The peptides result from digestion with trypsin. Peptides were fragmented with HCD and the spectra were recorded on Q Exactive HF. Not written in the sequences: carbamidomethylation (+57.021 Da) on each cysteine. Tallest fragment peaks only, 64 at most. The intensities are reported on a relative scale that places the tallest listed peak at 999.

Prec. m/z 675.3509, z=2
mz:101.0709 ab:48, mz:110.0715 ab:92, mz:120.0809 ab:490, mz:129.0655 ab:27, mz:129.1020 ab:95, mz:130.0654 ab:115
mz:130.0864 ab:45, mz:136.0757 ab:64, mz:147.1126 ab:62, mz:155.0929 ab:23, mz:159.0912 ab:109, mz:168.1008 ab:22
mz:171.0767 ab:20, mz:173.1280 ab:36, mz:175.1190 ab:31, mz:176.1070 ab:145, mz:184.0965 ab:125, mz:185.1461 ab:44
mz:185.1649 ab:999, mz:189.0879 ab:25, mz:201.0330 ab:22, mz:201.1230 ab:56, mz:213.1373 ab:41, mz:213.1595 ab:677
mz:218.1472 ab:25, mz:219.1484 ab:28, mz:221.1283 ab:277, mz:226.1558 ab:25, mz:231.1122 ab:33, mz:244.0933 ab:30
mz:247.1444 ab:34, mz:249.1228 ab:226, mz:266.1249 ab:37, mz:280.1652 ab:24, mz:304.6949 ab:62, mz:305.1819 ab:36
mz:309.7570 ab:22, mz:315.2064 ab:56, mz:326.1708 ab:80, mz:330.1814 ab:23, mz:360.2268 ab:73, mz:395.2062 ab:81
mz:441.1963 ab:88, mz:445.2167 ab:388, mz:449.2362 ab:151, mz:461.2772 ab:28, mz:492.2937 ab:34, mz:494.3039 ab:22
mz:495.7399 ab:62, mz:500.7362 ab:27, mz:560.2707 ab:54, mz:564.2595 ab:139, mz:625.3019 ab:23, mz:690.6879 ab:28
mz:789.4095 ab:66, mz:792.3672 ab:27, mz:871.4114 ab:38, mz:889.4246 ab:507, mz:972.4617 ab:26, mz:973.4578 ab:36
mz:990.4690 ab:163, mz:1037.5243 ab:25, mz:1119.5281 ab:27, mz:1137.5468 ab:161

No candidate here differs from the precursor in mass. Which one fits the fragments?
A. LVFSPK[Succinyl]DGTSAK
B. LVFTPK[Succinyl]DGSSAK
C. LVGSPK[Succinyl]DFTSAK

B - LVFTPK[Succinyl]DGSSAK. Matched b and y ions per candidate: 8 for A, 14 for B and 5 for C.

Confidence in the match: 0.99
Annotated peaks: a2 at 185.16; b2 at 213.16; y8 at 889.42; imm F at 120.08; y8 2+ at 445.22; int FT-CO at 221.13; int FT at 249.12; y9 at 990.47; y10 at 1137.55; y5 at 449.24; y6 at 564.26; y1-H2O at 129.10; int PK[Succinyl]D at 441.20; int PK[Succinyl] at 326.17; b3 at 360.23; y1 at 147.11; y9 2+ at 495.74; y2-NH3 at 201.12; y10-H2O 2+ at 560.27; y1-NH3 at 130.09; y8-H2O at 871.41; y9-NH3 at 973.46; y3 at 305.18; int VF at 247.14; int FT-H2O at 231.11; int VF-CO at 219.15; b4 at 461.28; y10-H2O at 1119.53; y7 at 792.37; y9-H2O at 972.46; y2 at 218.15